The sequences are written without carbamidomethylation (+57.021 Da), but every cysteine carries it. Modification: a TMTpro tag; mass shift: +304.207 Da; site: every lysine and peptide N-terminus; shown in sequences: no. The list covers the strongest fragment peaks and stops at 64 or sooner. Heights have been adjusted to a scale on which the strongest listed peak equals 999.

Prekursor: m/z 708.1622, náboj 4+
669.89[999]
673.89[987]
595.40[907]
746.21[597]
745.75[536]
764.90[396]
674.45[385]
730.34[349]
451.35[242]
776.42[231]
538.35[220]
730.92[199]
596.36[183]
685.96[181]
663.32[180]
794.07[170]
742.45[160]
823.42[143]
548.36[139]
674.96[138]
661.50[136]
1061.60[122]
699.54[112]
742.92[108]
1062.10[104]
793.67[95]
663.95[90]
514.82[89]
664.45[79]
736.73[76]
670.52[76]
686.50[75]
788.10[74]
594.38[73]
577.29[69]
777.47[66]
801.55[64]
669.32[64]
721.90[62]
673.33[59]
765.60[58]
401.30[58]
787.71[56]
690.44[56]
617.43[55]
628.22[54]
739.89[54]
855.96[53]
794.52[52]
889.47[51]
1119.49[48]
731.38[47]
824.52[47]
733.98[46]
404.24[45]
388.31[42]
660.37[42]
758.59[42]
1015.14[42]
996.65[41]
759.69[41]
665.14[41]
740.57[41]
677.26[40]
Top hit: VALNVSCANLLDKDIGSK, probability 99%
Modifications: only the fixed ones | Error: -1.9 ppm | Matched intensity: 37% | From protein: Copine-3 (CPNE3, O75131) | Position in protein: 9-26 | Observed mass: 2828.620 Da | Order not shown by the fragments: A2-V5, S6-A8
Fragment matches: y1+ (451.35), y2+ (538.35), y3+ (595.40), y5+ (823.42), y7++ (685.96), y13++ (1015.14), b1+ (404.24), b5+ (801.55), b8+ (1119.49), b9++ (617.43), b10++ (673.89), b11++ (730.34), b12++ (788.10), b14++ (1061.60), y4-H2O+ (690.44), y3+ iso1 (596.36), y5+ iso1 (824.52)

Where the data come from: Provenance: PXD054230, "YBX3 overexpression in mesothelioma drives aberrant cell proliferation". Sample from Homo sapiens. Digestion of the proteins employed trypsin. Instrument: Orbitrap Fusion Lumos, CID. Low-resolution MS/MS; allow 0.5 m/z on fragment masses.